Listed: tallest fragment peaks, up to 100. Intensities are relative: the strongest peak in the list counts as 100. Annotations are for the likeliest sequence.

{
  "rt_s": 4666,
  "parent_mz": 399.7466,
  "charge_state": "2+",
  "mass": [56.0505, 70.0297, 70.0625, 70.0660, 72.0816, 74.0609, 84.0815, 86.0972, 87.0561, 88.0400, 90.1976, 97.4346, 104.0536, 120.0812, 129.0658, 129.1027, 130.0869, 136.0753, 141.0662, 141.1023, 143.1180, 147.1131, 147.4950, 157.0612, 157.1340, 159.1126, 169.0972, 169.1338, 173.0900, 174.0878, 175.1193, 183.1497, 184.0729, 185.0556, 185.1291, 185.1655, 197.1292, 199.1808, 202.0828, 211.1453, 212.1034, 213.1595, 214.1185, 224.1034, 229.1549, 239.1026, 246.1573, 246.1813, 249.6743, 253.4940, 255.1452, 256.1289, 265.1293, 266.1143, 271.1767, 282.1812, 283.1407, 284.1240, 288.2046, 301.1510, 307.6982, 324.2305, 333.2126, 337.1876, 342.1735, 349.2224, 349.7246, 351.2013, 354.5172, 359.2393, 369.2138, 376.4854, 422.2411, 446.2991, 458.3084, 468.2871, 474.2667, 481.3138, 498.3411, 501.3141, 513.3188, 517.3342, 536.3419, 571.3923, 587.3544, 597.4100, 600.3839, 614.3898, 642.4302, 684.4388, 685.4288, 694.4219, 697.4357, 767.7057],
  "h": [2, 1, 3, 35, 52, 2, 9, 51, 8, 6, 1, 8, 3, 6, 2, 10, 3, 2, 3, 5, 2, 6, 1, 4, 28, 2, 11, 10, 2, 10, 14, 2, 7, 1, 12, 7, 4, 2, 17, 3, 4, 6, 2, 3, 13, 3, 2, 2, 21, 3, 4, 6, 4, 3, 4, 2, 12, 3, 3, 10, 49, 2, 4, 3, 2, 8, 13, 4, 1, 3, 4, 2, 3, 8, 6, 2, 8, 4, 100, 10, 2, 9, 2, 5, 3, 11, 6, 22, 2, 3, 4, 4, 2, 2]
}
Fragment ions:
ion	m/z
y1	175.1193
y2	288.2046
y4	498.3411
y4 2+	249.6743
y5	597.4100
y6	684.4388
b2	202.0828
b3	301.1510
y2-NH3	271.1767
y4-NH3	481.3138
b2-H2O	184.0729
b2-NH3	185.0556
b3-H2O	283.1407
b3-NH3	284.1240
a1	87.0561
a2	174.0878
int(VP-CO)	169.1338
int(PI-CO)	183.1497
int(VP)	197.1292
int(PI)	211.1453
int(PIL)	324.2305
Imm-P	70.0660
Imm-V	72.0816
Imm-L/I	86.0972
Possible sequences:
1. NSVPILR, firm, 98%
PTMs: none
Elemental formula: C35H63N11O10
Precursor mass error: +3.4 ppm
Explained intensity: 50%
Backbone bonds with an ion: 5 of 6
Observed mass: 797.479 Da
Order not fixed by the main ion series: P4-I5

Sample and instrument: The sample was taken from Mus musculus. Cleavage enzyme: trypsin. MS2 spectra: HCD, acquired on Q Exactive Plus.